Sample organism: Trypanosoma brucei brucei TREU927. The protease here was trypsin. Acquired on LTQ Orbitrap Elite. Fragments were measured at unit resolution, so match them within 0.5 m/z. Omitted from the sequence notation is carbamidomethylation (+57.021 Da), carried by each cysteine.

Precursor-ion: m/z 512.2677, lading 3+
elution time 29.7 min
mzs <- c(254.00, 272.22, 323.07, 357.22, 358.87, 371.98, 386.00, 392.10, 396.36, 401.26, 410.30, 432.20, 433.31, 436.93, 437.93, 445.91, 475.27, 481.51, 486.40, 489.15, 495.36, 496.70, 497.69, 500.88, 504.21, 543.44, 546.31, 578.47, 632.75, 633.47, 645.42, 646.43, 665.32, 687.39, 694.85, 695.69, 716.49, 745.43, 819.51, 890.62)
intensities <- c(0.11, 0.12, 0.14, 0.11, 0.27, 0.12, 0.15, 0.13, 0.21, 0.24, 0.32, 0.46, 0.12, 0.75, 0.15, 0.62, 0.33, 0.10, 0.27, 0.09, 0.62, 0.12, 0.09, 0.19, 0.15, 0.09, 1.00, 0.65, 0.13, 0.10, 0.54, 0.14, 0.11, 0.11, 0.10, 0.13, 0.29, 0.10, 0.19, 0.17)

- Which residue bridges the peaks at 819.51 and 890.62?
  A residue mass of 71.04, that of alanine (A), matches the observed gap of 71.11.

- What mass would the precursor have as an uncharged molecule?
  1533.781 Da, obtained as 3 × (m/z − 1.00728).

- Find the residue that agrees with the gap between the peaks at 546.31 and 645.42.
  The two peaks differ by 99.11; this matches valine (V), residue mass 99.07.

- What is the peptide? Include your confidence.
  EREGSLFAVANDVK (prob. 0.99)

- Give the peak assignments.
  358.87	y7++
401.26	b7-H2O++
410.30	b7++
432.20	y8++
436.93	b8-H2O++
445.91	b8++
475.27	y4+
486.40	b9-H2O++
489.15	y9++
495.36	b9++
546.31	y5+
645.42	y6+
646.43	y6+ isotope
716.49	y7+
819.51	b7+
890.62	b8+

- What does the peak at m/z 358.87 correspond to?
  The annotation at m/z 358.87 is y7++, which stands for the last 7 residues (AVANDVK), charge 2+.

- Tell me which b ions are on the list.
  b7, b8 and b9.

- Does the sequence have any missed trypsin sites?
  Yes; the enzyme missed 1, after R2.